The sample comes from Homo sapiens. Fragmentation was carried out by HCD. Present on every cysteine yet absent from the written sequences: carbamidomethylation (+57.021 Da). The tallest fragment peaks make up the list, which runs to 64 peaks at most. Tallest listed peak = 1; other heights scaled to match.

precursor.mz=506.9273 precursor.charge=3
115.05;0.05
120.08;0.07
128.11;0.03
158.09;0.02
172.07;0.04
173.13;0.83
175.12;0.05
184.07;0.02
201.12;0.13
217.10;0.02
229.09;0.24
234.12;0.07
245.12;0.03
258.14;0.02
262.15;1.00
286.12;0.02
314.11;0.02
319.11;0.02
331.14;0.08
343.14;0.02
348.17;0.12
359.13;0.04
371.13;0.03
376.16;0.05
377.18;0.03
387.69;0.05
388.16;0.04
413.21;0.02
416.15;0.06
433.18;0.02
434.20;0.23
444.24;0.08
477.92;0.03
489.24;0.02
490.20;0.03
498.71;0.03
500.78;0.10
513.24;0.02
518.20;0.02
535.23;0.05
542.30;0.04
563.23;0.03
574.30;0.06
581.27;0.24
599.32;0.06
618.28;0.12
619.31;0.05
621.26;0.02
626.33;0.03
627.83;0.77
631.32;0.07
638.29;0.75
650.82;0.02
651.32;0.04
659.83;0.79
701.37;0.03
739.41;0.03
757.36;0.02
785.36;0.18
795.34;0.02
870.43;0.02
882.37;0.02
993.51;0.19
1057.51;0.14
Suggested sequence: SLGNM[Oxidation]ILRPGSDSR
P(correct): 98%
Runners-up: nothing close
Calculated monoisotopic mass: 1517.7620 Da | Share of listed intensity explained: 58% | Bonds covered: 11 of 13 | Protein: Signal-transducing adaptor protein 1 (STAP1, Q9ULZ2) | Protein positions: 196-209 | Taxon: Homo sapiens
Explained peaks:
y1+ +R 175.12
y2+ +S 262.15
y3+ +D 377.18
y6+ +PGS 618.28
y7++ +R 387.69
y8++ +L 444.24
y9++ +I 500.78
y10++ +M[Oxidation] 574.30
y11++ +N 631.32
y12++ +G 659.83
y13+++ +L 477.92
b2+ +SL 201.12
b3+ +G 258.14
y1-NH3+ 158.09
y2-NH3+ 245.12
y7-NH3+ 757.36
y8-NH3+ 870.43
y10-CH4SO++ 542.30
y11-CH4SO++ 599.32
y12-CH4SO++ 627.83
y12-H2O++ 650.82
y12-NH3++ 651.32
a2+ 173.13
internal-GN 172.07
internal-GNM[Oxidation] 319.11